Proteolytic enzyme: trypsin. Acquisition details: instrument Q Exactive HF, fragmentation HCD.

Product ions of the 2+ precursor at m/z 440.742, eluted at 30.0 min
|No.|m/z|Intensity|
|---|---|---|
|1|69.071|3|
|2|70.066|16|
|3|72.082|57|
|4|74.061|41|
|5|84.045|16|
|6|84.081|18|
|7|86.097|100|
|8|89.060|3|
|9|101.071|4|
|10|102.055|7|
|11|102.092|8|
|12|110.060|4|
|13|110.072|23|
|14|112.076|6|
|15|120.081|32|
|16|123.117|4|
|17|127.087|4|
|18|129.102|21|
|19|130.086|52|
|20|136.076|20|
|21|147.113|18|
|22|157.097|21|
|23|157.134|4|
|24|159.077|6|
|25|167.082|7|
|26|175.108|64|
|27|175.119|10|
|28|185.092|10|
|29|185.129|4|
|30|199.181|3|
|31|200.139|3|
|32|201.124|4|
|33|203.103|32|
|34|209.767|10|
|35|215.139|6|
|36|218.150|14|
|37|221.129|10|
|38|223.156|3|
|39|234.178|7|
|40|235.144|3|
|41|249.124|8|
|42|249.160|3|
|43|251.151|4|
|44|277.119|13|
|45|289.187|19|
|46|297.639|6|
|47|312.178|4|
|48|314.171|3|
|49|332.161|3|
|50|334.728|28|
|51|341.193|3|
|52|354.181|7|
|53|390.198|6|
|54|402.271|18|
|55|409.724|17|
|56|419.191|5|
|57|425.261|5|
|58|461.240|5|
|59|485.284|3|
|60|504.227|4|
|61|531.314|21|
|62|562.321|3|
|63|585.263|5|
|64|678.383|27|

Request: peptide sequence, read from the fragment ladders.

Converting the precursor at m/z 440.742 (2+) to neutral mass gives 879.469 Da.

y-ion ladder, read starting at the C-terminus, from H2O plus a proton (19.018):
y1 147.113: +128.095 = K
y2 218.150: +71.037 = A
y3 289.187: +71.037 = A
y4 402.271: +113.084 = L/I
y5 531.314: +129.043 = E
y6 678.383: +147.069 = F
Final y -> MH+: 202.09 = a gap (could be A + M, or T + T, in either order)

From these steps alone: <202.09>FELAAK. I and L are not distinguished.

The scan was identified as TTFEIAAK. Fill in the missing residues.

202.09 = TT (calculated 202.095)
Peptide mass: 879.470 Da (calculated).

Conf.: 99%
Peak annotations: 86.097 -> L/I immonium, 175.108 -> a2, 130.086 -> y1-NH3, 74.061 -> a1, 203.103 -> b2, 120.081 -> F immonium, 678.383 -> y6, 531.314 -> y5, 129.102 -> y1-H2O, 289.187 -> y3, 147.113 -> y1, 402.271 -> y4, 84.081 -> K-NH3 immonium, 84.045 -> E-H2O immonium, 218.150 -> y2, 277.119 -> int(FE), 221.129 -> int(TF-CO), 185.092 -> b2-H2O, 249.124 -> int(TF), 102.055 -> E immonium, 461.240 -> int(FEIA), 201.124 -> y2-NH3, 157.134 -> int(IA-CO), 185.129 -> int(IA), 332.161 -> b3-H2O, 314.171 -> int(EIA), 200.139 -> y2-H2O